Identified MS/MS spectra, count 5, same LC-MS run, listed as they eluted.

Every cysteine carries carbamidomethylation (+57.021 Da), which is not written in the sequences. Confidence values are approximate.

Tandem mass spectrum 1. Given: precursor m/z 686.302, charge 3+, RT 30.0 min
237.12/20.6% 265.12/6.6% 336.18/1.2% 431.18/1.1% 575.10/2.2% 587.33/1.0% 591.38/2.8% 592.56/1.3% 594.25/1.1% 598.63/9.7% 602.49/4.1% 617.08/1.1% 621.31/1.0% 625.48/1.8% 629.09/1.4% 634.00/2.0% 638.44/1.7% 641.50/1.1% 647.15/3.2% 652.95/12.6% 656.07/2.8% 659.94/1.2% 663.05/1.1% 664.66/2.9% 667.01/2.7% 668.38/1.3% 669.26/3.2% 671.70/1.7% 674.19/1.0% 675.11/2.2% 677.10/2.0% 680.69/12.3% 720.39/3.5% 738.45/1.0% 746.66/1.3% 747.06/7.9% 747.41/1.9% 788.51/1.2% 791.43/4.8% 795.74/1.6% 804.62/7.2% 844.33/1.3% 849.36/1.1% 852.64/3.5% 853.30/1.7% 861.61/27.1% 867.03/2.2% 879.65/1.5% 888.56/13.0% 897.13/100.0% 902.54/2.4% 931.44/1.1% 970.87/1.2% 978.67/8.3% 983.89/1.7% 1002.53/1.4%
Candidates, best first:
1. TYANDCERQKAECQQR	confident
Explained peaks:
237.12/20.6%[a2] 265.12/6.6%[b2] 336.18/1.2%[?] 431.18/1.1%[?] 575.10/2.2%[?] 587.33/1.0%[?] 591.38/2.8%[y4] 592.56/1.3%[y4 isotope] 594.25/1.1%[?] 598.63/9.7%[y14 3+] 602.49/4.1%[y9 2+] 617.08/1.1%[?] 621.31/1.0%[?] 625.48/1.8%[?] 629.09/1.4%[?] 634.00/2.0%[?] 638.44/1.7%[?] 641.50/1.1%[?] 647.15/3.2%[?] 652.95/12.6%[y15 3+] 656.07/2.8%[?] 659.94/1.2%[?] 663.05/1.1%[?] 664.66/2.9%[?] 667.01/2.7%[y10 2+] 668.38/1.3%[?] 669.26/3.2%[b11 2+] 671.70/1.7%[?] 674.19/1.0%[?] 675.11/2.2%[?] 677.10/2.0%[?] 680.69/12.3%[precursor-H2O 3+] 720.39/3.5%[y5] 738.45/1.0%[?] 746.66/1.3%[?] 747.06/7.9%[y11 2+] 747.41/1.9%[?] 788.51/1.2%[?] 791.43/4.8%[y6] 795.74/1.6%[?] 804.62/7.2%[y12 2+] 844.33/1.3%[?] 849.36/1.1%[?] 852.64/3.5%[y13-H2O 2+] 853.30/1.7%[?] 861.61/27.1%[y13 2+] 867.03/2.2%[?] 879.65/1.5%[?] 888.56/13.0%[?] 897.13/100.0%[y14 2+] 902.54/2.4%[y7-NH3] 931.44/1.1%[?] 970.87/1.2%[?] 978.67/8.3%[y15 2+] 983.89/1.7%[?] 1002.53/1.4%[?]

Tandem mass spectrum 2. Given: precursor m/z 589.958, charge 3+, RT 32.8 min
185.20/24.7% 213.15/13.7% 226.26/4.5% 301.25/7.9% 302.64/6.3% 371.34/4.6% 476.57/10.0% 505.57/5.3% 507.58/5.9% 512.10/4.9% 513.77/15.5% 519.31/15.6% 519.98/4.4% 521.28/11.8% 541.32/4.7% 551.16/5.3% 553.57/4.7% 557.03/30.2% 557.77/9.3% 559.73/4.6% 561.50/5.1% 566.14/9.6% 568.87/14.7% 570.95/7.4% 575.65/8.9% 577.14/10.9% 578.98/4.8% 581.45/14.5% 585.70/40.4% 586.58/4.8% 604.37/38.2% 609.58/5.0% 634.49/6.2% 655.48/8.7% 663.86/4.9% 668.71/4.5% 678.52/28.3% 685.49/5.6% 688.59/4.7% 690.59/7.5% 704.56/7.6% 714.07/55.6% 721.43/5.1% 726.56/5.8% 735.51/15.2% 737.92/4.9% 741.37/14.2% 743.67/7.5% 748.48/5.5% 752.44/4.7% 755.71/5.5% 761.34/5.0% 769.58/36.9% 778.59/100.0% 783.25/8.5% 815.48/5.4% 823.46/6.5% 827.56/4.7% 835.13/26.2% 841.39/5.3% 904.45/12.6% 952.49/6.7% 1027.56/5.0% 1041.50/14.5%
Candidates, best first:
1. VLEAGEKHYHPTCAR	confident
Explained peaks:
185.20/24.7%[a2] 213.15/13.7%[b2] 226.26/4.5%[?] 301.25/7.9%[?] 302.64/6.3%[?] 371.34/4.6%[y6 2+] 476.57/10.0%[y12 3+] 505.57/5.3%[?] 507.58/5.9%[?] 512.10/4.9%[?] 513.77/15.5%[?] 519.31/15.6%[y13 3+] 519.98/4.4%[?] 521.28/11.8%[y8 2+] 541.32/4.7%[?] 551.16/5.3%[?] 553.57/4.7%[?] 557.03/30.2%[y14 3+] 557.77/9.3%[?] 559.73/4.6%[?] 561.50/5.1%[?] 566.14/9.6%[?] 568.87/14.7%[?] 570.95/7.4%[?] 575.65/8.9%[?] 577.14/10.9%[?] 578.98/4.8%[?] 581.45/14.5%[?] 585.70/40.4%[y9 2+] 586.58/4.8%[?] 604.37/38.2%[y5] 609.58/5.0%[?] 634.49/6.2%[?] 655.48/8.7%[?] 663.86/4.9%[?] 668.71/4.5%[?] 678.52/28.3%[y11 2+] 685.49/5.6%[?] 688.59/4.7%[?] 690.59/7.5%[?] 704.56/7.6%[?] 714.07/55.6%[y12 2+] 721.43/5.1%[?] 726.56/5.8%[?] 735.51/15.2%[?] 737.92/4.9%[?] 741.37/14.2%[y6] 743.67/7.5%[?] 748.48/5.5%[?] 752.44/4.7%[?] 755.71/5.5%[?] 761.34/5.0%[?] 769.58/36.9%[y13-H2O 2+] 778.59/100.0%[y13 2+] 783.25/8.5%[?] 815.48/5.4%[?] 823.46/6.5%[?] 827.56/4.7%[?] 835.13/26.2%[y14 2+] 841.39/5.3%[?] 904.45/12.6%[y7] 952.49/6.7%[?] 1027.56/5.0%[b9] 1041.50/14.5%[y8]

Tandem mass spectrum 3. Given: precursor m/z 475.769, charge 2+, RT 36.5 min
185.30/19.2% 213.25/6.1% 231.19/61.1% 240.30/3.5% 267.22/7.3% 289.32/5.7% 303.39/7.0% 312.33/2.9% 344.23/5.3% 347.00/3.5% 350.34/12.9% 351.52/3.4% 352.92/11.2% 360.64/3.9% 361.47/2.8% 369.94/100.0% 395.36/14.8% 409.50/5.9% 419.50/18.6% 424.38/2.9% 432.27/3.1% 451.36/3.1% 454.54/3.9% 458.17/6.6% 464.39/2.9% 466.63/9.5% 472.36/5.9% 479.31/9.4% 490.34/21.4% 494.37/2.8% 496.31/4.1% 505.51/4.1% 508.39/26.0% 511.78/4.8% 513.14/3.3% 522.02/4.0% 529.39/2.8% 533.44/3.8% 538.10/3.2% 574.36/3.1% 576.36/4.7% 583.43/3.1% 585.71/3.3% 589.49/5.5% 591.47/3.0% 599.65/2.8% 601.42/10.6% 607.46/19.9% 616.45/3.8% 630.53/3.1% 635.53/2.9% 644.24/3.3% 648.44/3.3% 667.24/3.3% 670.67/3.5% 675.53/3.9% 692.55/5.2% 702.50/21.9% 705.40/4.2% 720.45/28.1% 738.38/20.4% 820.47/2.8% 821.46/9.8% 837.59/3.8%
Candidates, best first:
1. LVHEKIPD	confident
Explained peaks:
185.30/19.2%[a2] 213.25/6.1%[b2] 231.19/61.1%[y2] 240.30/3.5%[?] 267.22/7.3%[?] 289.32/5.7%[?] 303.39/7.0%[?] 312.33/2.9%[?] 344.23/5.3%[y3] 347.00/3.5%[?] 350.34/12.9%[b3] 351.52/3.4%[b3 isotope] 352.92/11.2%[?] 360.64/3.9%[?] 361.47/2.8%[?] 369.94/100.0%[y6 2+] 395.36/14.8%[?] 409.50/5.9%[?] 419.50/18.6%[y7 2+] 424.38/2.9%[?] 432.27/3.1%[?] 451.36/3.1%[a4] 454.54/3.9%[?] 458.17/6.6%[?] 464.39/2.9%[?] 466.63/9.5%[precursor-H2O 2+] 472.36/5.9%[y4] 479.31/9.4%[b4] 490.34/21.4%[?] 494.37/2.8%[?] 496.31/4.1%[?] 505.51/4.1%[?] 508.39/26.0%[?] 511.78/4.8%[?] 513.14/3.3%[?] 522.02/4.0%[?] 529.39/2.8%[?] 533.44/3.8%[?] 538.10/3.2%[?] 574.36/3.1%[?] 576.36/4.7%[?] 583.43/3.1%[y5-H2O] 585.71/3.3%[?] 589.49/5.5%[b5-H2O] 591.47/3.0%[?] 599.65/2.8%[?] 601.42/10.6%[y5] 607.46/19.9%[b5] 616.45/3.8%[?] 630.53/3.1%[?] 635.53/2.9%[?] 644.24/3.3%[?] 648.44/3.3%[?] 667.24/3.3%[?] 670.67/3.5%[?] 675.53/3.9%[?] 692.55/5.2%[a6] 702.50/21.9%[b6-H2O] 705.40/4.2%[?] 720.45/28.1%[b6 or y6-H2O] 738.38/20.4%[y6] 820.47/2.8%[y7-NH3] 821.46/9.8%[?] 837.59/3.8%[y7]

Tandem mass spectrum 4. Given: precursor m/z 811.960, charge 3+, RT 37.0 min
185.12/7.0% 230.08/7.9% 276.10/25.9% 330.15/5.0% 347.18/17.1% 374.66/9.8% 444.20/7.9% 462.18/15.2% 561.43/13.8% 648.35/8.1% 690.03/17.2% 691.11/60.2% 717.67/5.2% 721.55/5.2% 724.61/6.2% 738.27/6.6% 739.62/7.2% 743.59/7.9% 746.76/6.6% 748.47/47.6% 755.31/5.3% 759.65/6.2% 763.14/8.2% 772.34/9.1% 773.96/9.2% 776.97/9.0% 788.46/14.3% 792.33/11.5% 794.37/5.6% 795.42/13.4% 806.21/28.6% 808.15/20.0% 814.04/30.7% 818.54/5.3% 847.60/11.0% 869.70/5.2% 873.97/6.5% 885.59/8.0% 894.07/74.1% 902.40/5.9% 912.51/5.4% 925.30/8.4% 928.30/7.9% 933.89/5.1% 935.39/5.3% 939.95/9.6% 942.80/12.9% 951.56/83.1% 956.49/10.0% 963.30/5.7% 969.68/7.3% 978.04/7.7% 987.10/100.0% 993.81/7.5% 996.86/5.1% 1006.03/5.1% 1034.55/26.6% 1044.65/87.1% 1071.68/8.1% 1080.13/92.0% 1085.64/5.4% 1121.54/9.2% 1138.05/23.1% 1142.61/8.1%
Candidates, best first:
1. CDADADCMDGSDEEDCGTRVR	probable
Explained peaks:
185.12/7.0%[?] 230.08/7.9%[?] 276.10/25.9%[b2] 330.15/5.0%[?] 347.18/17.1%[b3] 374.66/9.8%[?] 444.20/7.9%[b4-H2O] 462.18/15.2%[b4] 561.43/13.8%[y9 2+] 648.35/8.1%[b12-H2O 2+ or b6] 690.03/17.2%[?] 691.11/60.2%[y12 2+] 717.67/5.2%[?] 721.55/5.2%[?] 724.61/6.2%[?] 738.27/6.6%[?] 739.62/7.2%[?] 743.59/7.9%[?] 746.76/6.6%[?] 748.47/47.6%[y6] 755.31/5.3%[?] 759.65/6.2%[?] 763.14/8.2%[?] 772.34/9.1%[?] 773.96/9.2%[?] 776.97/9.0%[?] 788.46/14.3%[?] 792.33/11.5%[?] 794.37/5.6%[?] 795.42/13.4%[?] 806.21/28.6%[precursor-H2O 3+] 808.15/20.0%[b7] 814.04/30.7%[y14 2+] 818.54/5.3%[?] 847.60/11.0%[?] 869.70/5.2%[?] 873.97/6.5%[?] 885.59/8.0%[?] 894.07/74.1%[y15 2+] 902.40/5.9%[?] 912.51/5.4%[?] 925.30/8.4%[?] 928.30/7.9%[?] 933.89/5.1%[?] 935.39/5.3%[?] 939.95/9.6%[?] 942.80/12.9%[?] 951.56/83.1%[y16 2+] 956.49/10.0%[?] 963.30/5.7%[?] 969.68/7.3%[?] 978.04/7.7%[y17-H2O 2+] 987.10/100.0%[y17 2+] 993.81/7.5%[b18-H2O 2+] 996.86/5.1%[?] 1006.03/5.1%[?] 1034.55/26.6%[?] 1044.65/87.1%[y18 2+] 1071.68/8.1%[?] 1080.13/92.0%[y19 2+] 1085.64/5.4%[?] 1121.54/9.2%[y9] 1138.05/23.1%[?] 1142.61/8.1%[?]

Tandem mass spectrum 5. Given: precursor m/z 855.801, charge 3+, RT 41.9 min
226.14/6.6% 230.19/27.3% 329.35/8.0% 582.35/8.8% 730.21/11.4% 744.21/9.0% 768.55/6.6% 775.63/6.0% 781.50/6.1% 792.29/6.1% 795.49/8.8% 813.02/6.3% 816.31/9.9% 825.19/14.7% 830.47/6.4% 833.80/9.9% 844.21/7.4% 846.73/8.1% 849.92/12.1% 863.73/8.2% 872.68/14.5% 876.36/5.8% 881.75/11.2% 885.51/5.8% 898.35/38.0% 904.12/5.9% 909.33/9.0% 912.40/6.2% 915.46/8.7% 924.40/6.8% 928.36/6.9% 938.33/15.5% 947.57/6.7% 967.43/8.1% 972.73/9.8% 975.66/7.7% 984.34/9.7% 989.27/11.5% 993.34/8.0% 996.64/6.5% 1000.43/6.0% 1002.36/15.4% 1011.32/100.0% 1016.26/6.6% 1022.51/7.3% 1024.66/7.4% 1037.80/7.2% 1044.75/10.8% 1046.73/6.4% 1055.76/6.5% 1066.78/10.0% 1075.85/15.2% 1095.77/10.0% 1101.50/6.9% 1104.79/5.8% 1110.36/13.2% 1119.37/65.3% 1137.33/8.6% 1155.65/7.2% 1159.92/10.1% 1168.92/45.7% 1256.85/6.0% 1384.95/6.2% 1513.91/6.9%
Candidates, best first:
1. TQVSEPEPAIETHTSTRKTVLIK	probable
Explained peaks:
226.14/6.6%[?] 230.19/27.3%[b2] 329.35/8.0%[b3] 582.35/8.8%[b11-H2O 2+] 730.21/11.4%[?] 744.21/9.0%[?] 768.55/6.6%[?] 775.63/6.0%[?] 781.50/6.1%[?] 792.29/6.1%[?] 795.49/8.8%[b15-H2O 2+] 813.02/6.3%[?] 816.31/9.9%[?] 825.19/14.7%[?] 830.47/6.4%[?] 833.80/9.9%[?] 844.21/7.4%[?] 846.73/8.1%[?] 849.92/12.1%[?] 863.73/8.2%[?] 872.68/14.5%[?] 876.36/5.8%[?] 881.75/11.2%[?] 885.51/5.8%[?] 898.35/38.0%[y16 2+] 904.12/5.9%[?] 909.33/9.0%[?] 912.40/6.2%[?] 915.46/8.7%[?] 924.40/6.8%[?] 928.36/6.9%[?] 938.33/15.5%[?] 947.57/6.7%[?] 967.43/8.1%[?] 972.73/9.8%[?] 975.66/7.7%[?] 984.34/9.7%[?] 989.27/11.5%[?] 993.34/8.0%[?] 996.64/6.5%[?] 1000.43/6.0%[?] 1002.36/15.4%[?] 1011.32/100.0%[y18 2+] 1016.26/6.6%[?] 1022.51/7.3%[?] 1024.66/7.4%[?] 1037.80/7.2%[?] 1044.75/10.8%[?] 1046.73/6.4%[?] 1055.76/6.5%[?] 1066.78/10.0%[y19-H2O 2+] 1075.85/15.2%[y19 2+] 1095.77/10.0%[?] 1101.50/6.9%[?] 1104.79/5.8%[?] 1110.36/13.2%[y20-H2O 2+] 1119.37/65.3%[y20 2+] 1137.33/8.6%[?] 1155.65/7.2%[?] 1159.92/10.1%[y21-H2O 2+] 1168.92/45.7%[y21 2+] 1256.85/6.0%[?] 1384.95/6.2%[y12] 1513.91/6.9%[y13]

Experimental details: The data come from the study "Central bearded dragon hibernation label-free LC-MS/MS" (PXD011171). The sample derives from Pogona vitticeps. The study profiles transcriptome and proteome changes across the hibernation season in a reptile, the central bearded dragon. Brain, heart and skeletal muscle were taken from three male animals per time point; proteomics compared late hibernation with 2 months post-arousal using label-free quantification. Cleaved with trypsin. The mass spectrometer was Orbitrap Fusion Lumos. Expect fragment mass errors of up to 0.5 m/z.